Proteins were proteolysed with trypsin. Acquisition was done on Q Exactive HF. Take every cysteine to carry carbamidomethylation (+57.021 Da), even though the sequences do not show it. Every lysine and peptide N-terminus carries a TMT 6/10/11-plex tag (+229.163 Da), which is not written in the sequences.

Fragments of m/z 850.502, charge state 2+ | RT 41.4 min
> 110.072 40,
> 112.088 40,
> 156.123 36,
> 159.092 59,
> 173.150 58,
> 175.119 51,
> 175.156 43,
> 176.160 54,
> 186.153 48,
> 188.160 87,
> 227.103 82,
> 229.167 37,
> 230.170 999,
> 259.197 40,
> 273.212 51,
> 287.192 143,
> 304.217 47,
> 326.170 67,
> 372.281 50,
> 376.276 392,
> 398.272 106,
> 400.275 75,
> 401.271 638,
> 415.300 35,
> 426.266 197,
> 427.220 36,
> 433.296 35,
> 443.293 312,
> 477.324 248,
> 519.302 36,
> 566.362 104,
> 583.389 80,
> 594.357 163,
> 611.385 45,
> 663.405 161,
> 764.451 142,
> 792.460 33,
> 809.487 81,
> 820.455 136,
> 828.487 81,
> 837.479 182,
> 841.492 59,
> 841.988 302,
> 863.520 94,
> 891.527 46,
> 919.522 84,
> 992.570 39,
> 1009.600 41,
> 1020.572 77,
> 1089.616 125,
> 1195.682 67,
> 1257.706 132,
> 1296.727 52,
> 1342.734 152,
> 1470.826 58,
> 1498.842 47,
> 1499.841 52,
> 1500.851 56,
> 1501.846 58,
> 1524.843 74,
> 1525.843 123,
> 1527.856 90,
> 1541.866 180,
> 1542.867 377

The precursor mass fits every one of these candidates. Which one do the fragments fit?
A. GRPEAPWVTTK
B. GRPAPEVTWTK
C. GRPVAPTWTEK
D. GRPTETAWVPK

B, GRPAPEVTWTK. Matching the b and y ions to the spectrum gives 7 for A, 13 for B, 6 for C and 4 for D.

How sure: confident
Peak annotations: 112.09 imm(R-NH3) | 159.09 imm(W) | 227.10 int PE | 230.17 tag ion | 259.20 a_1 | 287.19 b_1 | 326.17 int PEV | 376.28 y_1 | 415.30 a_2 | 426.27 b_2-NH3 | 427.22 int PEVT | 443.29 b_2 | 477.32 y_2 | 519.30 b_8²⁺ | 583.39 a_4 | 594.36 b_4-NH3 | 611.39 b_4 | 663.41 y_3 | 764.45 y_4 | 809.49 a_6 | 820.46 b_6-NH3 | 837.48 b_6 | 841.49 prec-H2O²⁺ | 841.99 prec-NH3²⁺ | 863.52 y_5 | 919.52 b_7-NH3 | 992.57 y_6 | 1020.57 b_8-NH3 | 1089.62 y_7 | 1257.71 y_9